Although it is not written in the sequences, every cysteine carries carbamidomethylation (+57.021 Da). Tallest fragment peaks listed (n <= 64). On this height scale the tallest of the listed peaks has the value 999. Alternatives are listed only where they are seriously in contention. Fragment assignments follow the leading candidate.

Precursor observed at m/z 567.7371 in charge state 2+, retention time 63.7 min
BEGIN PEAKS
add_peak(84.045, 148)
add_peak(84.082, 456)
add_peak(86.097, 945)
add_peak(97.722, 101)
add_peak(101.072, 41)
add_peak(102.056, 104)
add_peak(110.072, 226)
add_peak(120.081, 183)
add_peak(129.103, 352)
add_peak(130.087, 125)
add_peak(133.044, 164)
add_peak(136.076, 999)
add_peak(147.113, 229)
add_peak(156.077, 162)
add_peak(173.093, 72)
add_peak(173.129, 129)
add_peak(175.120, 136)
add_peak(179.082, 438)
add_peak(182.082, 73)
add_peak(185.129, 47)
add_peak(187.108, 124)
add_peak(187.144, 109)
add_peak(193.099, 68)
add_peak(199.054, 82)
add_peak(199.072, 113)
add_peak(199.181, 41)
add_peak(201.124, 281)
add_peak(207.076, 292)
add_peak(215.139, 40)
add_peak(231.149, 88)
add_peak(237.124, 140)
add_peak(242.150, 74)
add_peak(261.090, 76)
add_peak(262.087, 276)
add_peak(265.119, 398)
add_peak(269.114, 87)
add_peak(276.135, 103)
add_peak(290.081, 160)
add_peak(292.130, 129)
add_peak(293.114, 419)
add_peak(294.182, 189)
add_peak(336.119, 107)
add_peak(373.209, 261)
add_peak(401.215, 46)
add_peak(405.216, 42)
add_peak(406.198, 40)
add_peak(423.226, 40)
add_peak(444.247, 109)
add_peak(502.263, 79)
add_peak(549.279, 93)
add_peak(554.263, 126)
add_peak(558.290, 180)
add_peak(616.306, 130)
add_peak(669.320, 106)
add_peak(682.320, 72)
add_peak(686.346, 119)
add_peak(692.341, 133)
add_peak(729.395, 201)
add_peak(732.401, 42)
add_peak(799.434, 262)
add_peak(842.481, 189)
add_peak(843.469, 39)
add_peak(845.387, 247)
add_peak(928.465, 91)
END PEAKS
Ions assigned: 147.113 = y1, 294.182 = y2, 423.226 = y3, 554.263 = y4, 682.320 = y5, 845.387 = y6, 290.081 = b2, 129.103 = y1-H2O, 130.087 = y1-NH3, 405.216 = y3-H2O, 406.198 = y3-NH3, 133.044 = a1, 262.087 = a2, 84.045 = imm. E-H2O, 84.082 = imm. K-NH3, 101.072 = imm. Q, 102.056 = imm. E, 120.081 = imm. F, 136.076 = imm. Y
Peptide matches: {"CEYQMEFK": "99%"}
PTMs: only the fixed ones; Calculated monoisotopic mass: 1133.4522 Da; Precursor mass error: +6.6 ppm; Bonds covered: 6 of 7; Species: Nematostella vectensis; Measured neutral mass: 1133.460 Da

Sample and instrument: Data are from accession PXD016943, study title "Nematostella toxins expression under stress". The sample analysed here came from Nematostella vectensis. The sample: material: whole polyps (3 females pooled); strain: North Carolina population; treatment: control (20 °C, normal conditions). Proteolysis: trypsin. Note that the data were acquired on Q Exactive with HCD fragmentation.